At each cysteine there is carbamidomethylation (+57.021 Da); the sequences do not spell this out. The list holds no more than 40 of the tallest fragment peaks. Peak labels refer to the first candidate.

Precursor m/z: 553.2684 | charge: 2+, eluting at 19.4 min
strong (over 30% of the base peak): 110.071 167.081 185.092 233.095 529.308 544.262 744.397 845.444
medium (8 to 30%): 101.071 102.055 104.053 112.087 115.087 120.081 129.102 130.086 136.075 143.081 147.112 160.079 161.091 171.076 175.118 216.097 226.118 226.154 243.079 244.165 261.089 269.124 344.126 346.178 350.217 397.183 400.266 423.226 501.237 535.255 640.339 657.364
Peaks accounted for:
y1	147.11
y2	244.17
y3	400.27
y4	529.31
y5	657.36
y6	744.40
y7	845.44
y7^2+	423.23
b2	261.09
y1-H2O	129.10
y1-NH3	130.09
y2-H2O	226.15
y5-NH3	640.34
b2-H2O	243.08
b3-H2O	344.13
a1	102.06
a2	233.10
p-H2O^2+	544.26
int. SQ	216.10
int. SQER	501.24
immonium Q	101.07
immonium M	104.05
immonium R-NH3	112.09
First choice: EMTSQERPK (high)
Calculated monoisotopic mass: 1104.5234 Da
Precursor mass error: -1.0 ppm
Bond coverage: 7 of 8
Measured neutral mass: 1104.522 Da
Order taken from the database: E1-M2

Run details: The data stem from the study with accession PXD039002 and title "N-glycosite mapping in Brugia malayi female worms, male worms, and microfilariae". This one is from Brugia malayi. Recorded for this sample: material: microfilariae; time: microfilariae; treatment: PNGase F deglycosylation in 18O water; extract: total tryptic peptides (no enrichment). Digestion protease: trypsin. Which instrument and fragmentation? Q Exactive and HCD.